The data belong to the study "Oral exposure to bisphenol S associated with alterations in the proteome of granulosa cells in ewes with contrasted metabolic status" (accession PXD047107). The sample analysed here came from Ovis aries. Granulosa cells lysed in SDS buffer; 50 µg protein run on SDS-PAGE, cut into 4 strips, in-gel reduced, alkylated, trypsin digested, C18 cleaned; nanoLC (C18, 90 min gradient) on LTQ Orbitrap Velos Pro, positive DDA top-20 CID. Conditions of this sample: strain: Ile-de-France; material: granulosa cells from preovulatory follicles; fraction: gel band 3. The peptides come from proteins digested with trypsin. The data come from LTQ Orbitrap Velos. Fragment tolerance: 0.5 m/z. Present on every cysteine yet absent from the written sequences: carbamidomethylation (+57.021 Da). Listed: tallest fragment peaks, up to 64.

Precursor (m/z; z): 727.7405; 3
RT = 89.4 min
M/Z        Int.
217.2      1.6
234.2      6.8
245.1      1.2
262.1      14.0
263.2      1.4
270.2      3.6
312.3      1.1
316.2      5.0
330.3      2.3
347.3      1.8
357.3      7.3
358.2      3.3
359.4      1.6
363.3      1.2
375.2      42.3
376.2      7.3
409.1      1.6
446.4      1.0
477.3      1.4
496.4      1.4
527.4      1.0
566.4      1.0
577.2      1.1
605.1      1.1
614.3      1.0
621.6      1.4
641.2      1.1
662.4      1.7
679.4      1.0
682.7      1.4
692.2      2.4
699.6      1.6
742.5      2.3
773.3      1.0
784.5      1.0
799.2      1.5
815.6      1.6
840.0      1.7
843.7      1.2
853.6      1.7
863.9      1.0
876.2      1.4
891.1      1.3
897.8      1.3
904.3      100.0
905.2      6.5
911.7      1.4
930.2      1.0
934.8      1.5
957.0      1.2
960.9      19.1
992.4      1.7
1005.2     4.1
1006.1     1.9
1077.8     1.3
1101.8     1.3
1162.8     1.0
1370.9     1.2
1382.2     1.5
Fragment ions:
- 742.5: y13++
- 904.3: y16++
- 960.9: y17++
- 262.1: b2
- 375.2: b3
- 234.2: a2
- 376.2: b3 M+1
Top hit: NFIPLLNPVSQDFVSLLHK
How sure: fairly confident
PTMs: none | Elemental formula: C103H161N25O27 | Calculated mass: 2180.1994 Da | Precursor error: +0.1 ppm | Explained intensity: 67% | Order not shown by the fragments: N1-F2, P4-L6, N7-K19